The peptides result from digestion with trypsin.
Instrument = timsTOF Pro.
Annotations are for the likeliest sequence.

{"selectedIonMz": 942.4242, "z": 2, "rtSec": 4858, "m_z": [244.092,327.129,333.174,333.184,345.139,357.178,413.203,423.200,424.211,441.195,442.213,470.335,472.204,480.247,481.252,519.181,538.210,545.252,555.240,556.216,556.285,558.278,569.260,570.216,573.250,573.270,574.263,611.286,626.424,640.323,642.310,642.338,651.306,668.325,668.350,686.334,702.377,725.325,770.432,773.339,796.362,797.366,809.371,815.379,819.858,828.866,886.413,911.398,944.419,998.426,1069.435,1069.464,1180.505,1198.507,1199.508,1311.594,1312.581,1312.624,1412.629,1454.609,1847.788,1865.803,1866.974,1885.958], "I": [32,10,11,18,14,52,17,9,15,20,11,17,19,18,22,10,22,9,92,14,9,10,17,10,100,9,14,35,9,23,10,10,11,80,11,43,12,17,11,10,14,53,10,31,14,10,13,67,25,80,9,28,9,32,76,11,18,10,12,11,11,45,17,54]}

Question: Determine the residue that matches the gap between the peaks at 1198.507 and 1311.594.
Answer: The residue mass of leucine or isoleucine (L/I) is 113.084, which matches the gap of 113.087.

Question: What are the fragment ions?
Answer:
333.17  y3 +ADK
480.25  y4 +F
611.29  y5 +M
725.33  y6 +N
796.36  y7 +A
911.40  y8 +D
998.43  y9 +S
1069.46  y10 +A
1198.51  y11 +E
1311.59  y12 +I
1412.63  y13 +T
357.18  b3 +DLQ
472.20  b4 +D
573.25  b5 +T
686.33  b6 +I
815.38  b7 +E
886.41  b8 +A
1180.51  y11-18
819.86  y15-17^2+
555.24  b5-18
556.22  b5-17
668.33  b6-18
797.37  b7-18
244.09  int QD
327.13  int QDT-18
345.14  int QDT

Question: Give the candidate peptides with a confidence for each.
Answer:
1) DLQDTIEASDANMFADK [almost certain]

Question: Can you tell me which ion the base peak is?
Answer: Peak m/z 573.250 -> b5: the first 5 residues (DLQDT), charge 1+.

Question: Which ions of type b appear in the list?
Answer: b3, b4, b5, b6, b7 and b8.

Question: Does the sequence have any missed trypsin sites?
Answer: Zero missed sites.